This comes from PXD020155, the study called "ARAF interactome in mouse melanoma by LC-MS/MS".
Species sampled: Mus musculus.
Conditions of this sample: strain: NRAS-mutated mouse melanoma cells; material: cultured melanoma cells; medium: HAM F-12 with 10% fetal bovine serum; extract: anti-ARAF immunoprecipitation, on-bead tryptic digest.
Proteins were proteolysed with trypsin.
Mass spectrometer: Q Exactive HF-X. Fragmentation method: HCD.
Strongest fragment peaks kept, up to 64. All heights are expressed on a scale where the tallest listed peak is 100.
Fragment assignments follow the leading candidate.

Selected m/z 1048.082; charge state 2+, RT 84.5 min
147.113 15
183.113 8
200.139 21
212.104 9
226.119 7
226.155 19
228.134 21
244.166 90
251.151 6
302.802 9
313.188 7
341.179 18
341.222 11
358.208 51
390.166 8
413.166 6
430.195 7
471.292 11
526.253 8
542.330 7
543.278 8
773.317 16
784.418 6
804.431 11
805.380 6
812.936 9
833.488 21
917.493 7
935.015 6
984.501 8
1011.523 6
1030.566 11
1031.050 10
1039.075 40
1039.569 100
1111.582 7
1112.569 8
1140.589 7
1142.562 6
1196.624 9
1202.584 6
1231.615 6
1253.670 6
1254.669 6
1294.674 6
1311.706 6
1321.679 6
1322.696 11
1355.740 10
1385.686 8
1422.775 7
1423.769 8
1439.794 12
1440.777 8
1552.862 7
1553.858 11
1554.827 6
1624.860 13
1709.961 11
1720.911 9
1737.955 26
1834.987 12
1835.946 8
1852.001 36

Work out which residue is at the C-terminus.
K = lysine.

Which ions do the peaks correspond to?
y1 +K 147.113
y2 +P 244.166
y3 +N 358.208
y4 +I 471.292
y5 +A 542.330
y7 +NQ 784.418
y9 +EA 984.501
y13 1439.794
y14 +I 1552.862
y15(2+) +L 833.488
b2 +QV 228.134
b4 +SD 430.195
b5 +L 543.278
b12 1311.706
b15 +NQA 1624.860
b15(2+) 812.936
b16 +I 1737.955
b17 +N 1852.001
y2-H2O 226.155
y3-NH3 341.179
y13-NH3 1422.775
b4-NH3 413.166
b5-NH3 526.253
b15-NH3(2+) 804.431
b16-NH3 1720.911
b17-NH3 1834.987
b17-H2O(2+) 917.493
a2 200.139
a16 1709.961
prec-H2O(2+) 1039.075
prec-NH3(2+) 1039.569
internal-NP 212.104
internal-QAI 313.188
y13-NH3 iso1 1423.769
y14 iso1 1553.858

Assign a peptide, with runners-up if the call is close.
#1 QVSDLISVLREANQAINPK (prob. 99%)